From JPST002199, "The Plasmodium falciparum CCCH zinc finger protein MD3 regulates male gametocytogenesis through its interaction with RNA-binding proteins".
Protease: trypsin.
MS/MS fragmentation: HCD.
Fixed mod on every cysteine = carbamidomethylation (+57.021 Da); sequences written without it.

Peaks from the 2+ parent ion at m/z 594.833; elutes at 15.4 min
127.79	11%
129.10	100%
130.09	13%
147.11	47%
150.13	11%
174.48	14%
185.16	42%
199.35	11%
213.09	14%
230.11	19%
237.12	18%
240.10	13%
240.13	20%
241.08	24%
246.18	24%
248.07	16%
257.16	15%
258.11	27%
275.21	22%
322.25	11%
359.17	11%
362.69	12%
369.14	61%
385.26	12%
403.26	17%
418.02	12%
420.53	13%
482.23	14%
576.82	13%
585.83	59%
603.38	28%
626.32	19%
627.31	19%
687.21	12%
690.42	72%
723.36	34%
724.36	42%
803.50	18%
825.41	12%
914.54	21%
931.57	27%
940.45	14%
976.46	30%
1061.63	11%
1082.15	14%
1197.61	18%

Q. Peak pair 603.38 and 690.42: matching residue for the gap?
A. Peak-to-peak difference 87.04; matches serine (S), residue mass 87.03.

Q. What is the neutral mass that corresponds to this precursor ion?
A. The m/z less the proton mass (1.00728), all multiplied by 2, is 1187.651 Da.

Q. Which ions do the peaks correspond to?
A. 147.11 -> y1+; 275.21 -> y2+; 403.26 -> y3+; 603.38 -> y5+; 690.42 -> y6+; 803.50 -> y7+; 931.57 -> y8+; 258.11 -> b2+; 129.10 -> y1-H2O+; 130.09 -> y1-NH3+; 914.54 -> y8-NH3+; 240.10 -> b2-H2O+; 241.08 -> b2-NH3+; 369.14 -> b3-NH3+; 482.23 -> b4-NH3+; 230.11 -> a2+; 585.83 -> prec-H2O++; 257.16 -> int QK

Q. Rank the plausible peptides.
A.
  QEQLSSIQKK, probability 99%

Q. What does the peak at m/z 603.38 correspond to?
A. The peak at m/z 603.38 is assigned to y5+, which represents the last 5 residues (SIQKK), charge 1+.

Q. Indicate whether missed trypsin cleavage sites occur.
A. Missed after K9; count 1.